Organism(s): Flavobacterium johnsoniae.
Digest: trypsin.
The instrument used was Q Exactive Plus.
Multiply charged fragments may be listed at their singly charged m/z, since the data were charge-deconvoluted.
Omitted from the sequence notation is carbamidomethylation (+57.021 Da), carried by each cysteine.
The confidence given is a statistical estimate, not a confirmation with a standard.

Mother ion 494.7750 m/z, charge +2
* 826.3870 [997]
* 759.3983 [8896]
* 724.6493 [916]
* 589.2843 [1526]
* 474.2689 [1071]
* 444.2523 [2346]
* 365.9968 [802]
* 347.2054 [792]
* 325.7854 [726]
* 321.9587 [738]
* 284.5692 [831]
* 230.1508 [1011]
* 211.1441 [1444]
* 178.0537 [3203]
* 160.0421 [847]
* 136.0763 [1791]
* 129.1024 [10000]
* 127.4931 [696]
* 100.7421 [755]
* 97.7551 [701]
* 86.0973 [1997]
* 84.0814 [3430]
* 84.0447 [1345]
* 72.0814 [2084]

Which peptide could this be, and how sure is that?
TKGIDGEIR
Confidence: 99%
Could also be: nothing close

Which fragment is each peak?
immonium E-H2O	84.0447
immonium K-NH3	84.0814
immonium L/I	86.0973
b2	230.1508
y8(2+)	444.2523
y4	474.2689
y7	759.3983

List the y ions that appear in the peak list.
y4, y7 and y8.

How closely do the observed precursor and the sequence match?
Error +0.5 ppm vs. calculated m/z 494.7747.